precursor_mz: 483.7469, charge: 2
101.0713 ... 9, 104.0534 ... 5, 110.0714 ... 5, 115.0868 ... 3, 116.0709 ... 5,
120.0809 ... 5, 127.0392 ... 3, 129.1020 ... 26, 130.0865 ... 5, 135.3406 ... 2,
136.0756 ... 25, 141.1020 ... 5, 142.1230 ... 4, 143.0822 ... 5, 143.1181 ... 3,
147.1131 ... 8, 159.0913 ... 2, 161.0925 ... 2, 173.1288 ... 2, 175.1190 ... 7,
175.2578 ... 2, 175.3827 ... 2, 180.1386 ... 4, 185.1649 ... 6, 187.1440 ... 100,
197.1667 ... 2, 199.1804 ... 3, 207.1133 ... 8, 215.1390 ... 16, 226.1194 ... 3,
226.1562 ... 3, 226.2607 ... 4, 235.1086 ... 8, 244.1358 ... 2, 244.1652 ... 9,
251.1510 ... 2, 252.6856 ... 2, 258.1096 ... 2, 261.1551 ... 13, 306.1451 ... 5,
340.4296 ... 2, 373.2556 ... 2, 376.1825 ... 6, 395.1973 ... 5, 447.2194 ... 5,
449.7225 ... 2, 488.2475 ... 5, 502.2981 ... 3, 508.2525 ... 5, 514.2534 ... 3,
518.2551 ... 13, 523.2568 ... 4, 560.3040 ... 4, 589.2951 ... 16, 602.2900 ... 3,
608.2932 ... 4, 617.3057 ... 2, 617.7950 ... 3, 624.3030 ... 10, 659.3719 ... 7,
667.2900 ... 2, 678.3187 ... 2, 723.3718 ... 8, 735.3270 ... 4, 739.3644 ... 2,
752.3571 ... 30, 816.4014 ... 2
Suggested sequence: TIYAAADNK 0.99
Monoisotopic mass: 965.4818 Da; Error: -2.6 ppm; Bond coverage: 7 of 8; Observed mass: 965.479 Da; Residues whose order the peaks leave open: T1-I2
Matched peaks:
m/z 147.1131: y(1)
m/z 261.1551: y(2)
m/z 376.1825: y(3)
m/z 447.2194: y(4)
m/z 518.2551: y(5)
m/z 589.2951: y(6)
m/z 752.3571: y(7)
m/z 215.1390: b(2)
m/z 129.1020: y(1)-H2O
m/z 130.0865: y(1)-NH3
m/z 735.3270: y(7)-NH3
m/z 187.1440: a(2)
m/z 115.0868: int(AA-CO)
m/z 143.0822: int(AA)
m/z 207.1133: int(YA-CO)
m/z 235.1086: int(YA)
m/z 258.1096: int(AAD)
m/z 306.1451: int(YAA)
m/z 136.0756: Imm-Y

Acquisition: The digest was prepared with trypsin. Data were collected on Orbitrap Exploris 480.